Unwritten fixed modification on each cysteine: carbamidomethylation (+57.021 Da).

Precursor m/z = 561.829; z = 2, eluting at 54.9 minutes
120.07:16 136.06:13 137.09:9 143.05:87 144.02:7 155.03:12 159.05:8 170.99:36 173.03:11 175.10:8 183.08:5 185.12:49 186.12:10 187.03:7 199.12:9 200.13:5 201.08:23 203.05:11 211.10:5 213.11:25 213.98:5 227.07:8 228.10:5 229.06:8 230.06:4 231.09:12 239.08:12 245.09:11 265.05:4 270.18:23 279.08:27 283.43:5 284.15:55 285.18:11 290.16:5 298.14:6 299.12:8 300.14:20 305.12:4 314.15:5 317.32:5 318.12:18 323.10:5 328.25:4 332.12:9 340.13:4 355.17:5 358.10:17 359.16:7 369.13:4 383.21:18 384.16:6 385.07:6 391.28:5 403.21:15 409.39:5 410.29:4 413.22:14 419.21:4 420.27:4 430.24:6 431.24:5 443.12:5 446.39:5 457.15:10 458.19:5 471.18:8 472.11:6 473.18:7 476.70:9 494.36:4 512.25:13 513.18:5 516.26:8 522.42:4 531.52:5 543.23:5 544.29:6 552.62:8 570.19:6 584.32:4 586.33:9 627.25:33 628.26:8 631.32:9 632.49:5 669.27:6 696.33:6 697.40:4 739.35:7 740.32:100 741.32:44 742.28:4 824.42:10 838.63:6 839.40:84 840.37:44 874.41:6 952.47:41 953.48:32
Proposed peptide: GIIVLDEIDK(+8) (0.99)
Calculated mass: 1121.6423 Da
Share of listed intensity explained: 48%
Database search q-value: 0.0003
Protein match: ATP-dependent clpX-like chaperone, mitochondrial (MCX1, P38323)
Neutral mass: 1121.643 Da
Residues whose order the peaks leave open: G1-I2, E7-I8
What each peak is:
155.03	y1
270.18	y2
512.25	y4
627.25	y5
740.32	y6
839.40	y7
952.47	y8
476.70	y8²⁺
170.99	b2
284.15	b3
143.05	a2
355.17	a4
383.21	y3 or b4
513.18	y4+i
628.26	y5+i
741.32	y6+i
840.37	y7+i
953.48	y8+i

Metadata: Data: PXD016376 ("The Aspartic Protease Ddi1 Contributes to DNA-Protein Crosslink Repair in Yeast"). This sample is of Saccharomyces cerevisiae origin. Recorded for this sample: material: chromatin fraction. Proteins were proteolysed with trypsin. The instrument was Orbitrap Fusion, and the fragmentation method was HCD. MS2 resolution: low (0.5 m/z tolerance).